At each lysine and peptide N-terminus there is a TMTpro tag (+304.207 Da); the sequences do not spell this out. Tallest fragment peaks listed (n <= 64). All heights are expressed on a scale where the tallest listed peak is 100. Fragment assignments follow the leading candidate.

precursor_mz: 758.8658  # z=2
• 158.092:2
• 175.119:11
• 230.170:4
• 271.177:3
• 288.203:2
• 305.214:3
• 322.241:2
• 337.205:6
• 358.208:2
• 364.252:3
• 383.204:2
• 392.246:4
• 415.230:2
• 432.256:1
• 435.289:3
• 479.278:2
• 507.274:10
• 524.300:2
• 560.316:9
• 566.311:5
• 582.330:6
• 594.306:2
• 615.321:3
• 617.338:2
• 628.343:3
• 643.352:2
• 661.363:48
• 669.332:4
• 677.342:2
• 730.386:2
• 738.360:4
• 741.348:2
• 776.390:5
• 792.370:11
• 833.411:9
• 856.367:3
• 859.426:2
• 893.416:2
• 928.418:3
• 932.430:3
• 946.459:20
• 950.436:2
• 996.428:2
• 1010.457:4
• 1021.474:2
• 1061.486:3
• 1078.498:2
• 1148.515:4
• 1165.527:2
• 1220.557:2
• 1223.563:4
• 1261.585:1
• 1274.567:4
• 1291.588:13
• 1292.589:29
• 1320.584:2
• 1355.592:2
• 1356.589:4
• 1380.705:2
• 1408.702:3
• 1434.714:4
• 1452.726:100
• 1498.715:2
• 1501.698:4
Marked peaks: {"y1 +R": 175.12, "y2 +I": 288.20, "y4 +GS": 432.26, "y6 +GA": 560.32, "y7 +T": 661.36, "y8 +D": 776.39, "y10 +SM[Oxidation]": 1010.46, "b1 +S": 392.25, "b2 +D": 507.27, "b3 +S": 594.31, "b4 +M[Oxidation]": 741.35, "b5 +D": 856.37, "y1-NH3": 158.09, "y2-NH3": 271.18, "y3-NH3": 358.21, "y4-NH3": 415.23, "y7-H2O": 643.35, "y9-CH4SO": 859.43, "y10-CH4SO": 946.46, "y11-CH4SO": 1061.49, "b4-CH4SO": 677.34, "b5-CH4SO": 792.37, "b6-CH4SO": 893.42, "b7-CH4SO": 950.44, "b7-H2O": 996.43, "b8-CH4SO": 1021.47, "b9-CH4SO": 1078.50, "b10-CH4SO": 1165.53, "a1": 364.25, "a2": 479.28, "a3": 566.31, "intact tag": 305.21}
Putative peptide: SDSM[Oxidation]DTGAGSIR
Assignment confidence: confident
Runners-up: none found
Mods: oxidation on M4
Calculated mass: 1515.7160 Da
Precursor mass error: +0.7 ppm
Bonds covered: 9 of 11
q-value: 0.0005
Source protein: ATPase inhibitor, mitochondrial (Atp5if1, O35143)
Protein positions: 30-41
Taxon: Mus musculus
Precursor neutral mass: 1515.717 Da
Peptide ends: one end was not made by the enzyme

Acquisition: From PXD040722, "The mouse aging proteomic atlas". Organism of origin: Mus musculus. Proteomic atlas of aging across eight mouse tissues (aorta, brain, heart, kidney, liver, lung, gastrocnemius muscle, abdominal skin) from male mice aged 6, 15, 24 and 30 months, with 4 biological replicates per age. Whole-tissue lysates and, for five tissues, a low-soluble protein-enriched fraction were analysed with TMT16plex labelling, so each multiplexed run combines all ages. Recorded for this sample: strain: C57BL/6J; genotype: wild type; mixed in run: ages 6, 15, 24 and 30 months. The peptides result from digestion with trypsin. The spectra were recorded on Orbitrap Fusion Lumos.